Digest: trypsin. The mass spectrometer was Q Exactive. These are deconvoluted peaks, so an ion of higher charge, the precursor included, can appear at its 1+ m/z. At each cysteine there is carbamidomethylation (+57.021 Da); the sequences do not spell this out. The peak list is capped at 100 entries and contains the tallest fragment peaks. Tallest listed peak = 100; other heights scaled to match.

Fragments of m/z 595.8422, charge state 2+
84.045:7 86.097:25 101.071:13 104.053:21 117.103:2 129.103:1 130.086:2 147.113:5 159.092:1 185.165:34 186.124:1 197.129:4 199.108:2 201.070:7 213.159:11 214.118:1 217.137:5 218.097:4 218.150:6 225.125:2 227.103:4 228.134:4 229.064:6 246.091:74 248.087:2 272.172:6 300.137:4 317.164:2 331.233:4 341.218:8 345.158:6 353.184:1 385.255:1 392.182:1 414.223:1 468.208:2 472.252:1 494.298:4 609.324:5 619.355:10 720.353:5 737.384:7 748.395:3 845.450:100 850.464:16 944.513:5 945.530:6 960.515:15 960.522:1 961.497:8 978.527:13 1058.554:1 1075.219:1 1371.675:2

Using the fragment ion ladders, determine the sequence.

Neutral precursor mass: 1189.670 Da, from m/z 595.8422 at charge 2+.

y series from the C-terminal end, starting value H2O + H+ (19.018):
y1 147.113: +128.095 = K
y2 218.150: +71.037 = A
y3 331.233: +113.083 = L/I
y4 494.298: +163.065 = Y
y5 609.324: +115.026 = D
y6 737.384: +128.060 = Q
y7 850.464: +113.080 = L/I
y8 978.527: +128.063 = Q
What is left from the last y ion to MH+: 212.15 = tentatively L/I + V, order unknown

From the N-terminus, the b series, with one proton (1.007) as its origin:
b2 213.159: +212.152 = tentatively L/I + V, order unknown
b3 341.218: +128.059 = Q

Result: {212.152}QLQDYLAK, incomplete where a mass is shown. L = Leu or Ile.

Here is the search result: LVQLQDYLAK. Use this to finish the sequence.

LV accounts for the 212.152 gap (calc. 212.152).
Peptide mass: 1189.671 Da (calculated).

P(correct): 99%
Matched peaks: 147.113: y1 | 218.150: y2 | 331.233: y3 | 494.298: y4 | 609.324: y5 | 737.384: y6 | 850.464: y7 | 978.527: y8 | 213.159: b2 | 341.218: b3 | 129.103: y1-H2O | 130.086: y1-NH3 | 720.353: y6-NH3 | 960.515: y8-H2O | 961.497: y8-NH3 | 185.165: a2 | 392.182: internal DYL | 84.045: immonium Q-NH3 | 86.097: immonium L/I | 101.071: immonium Q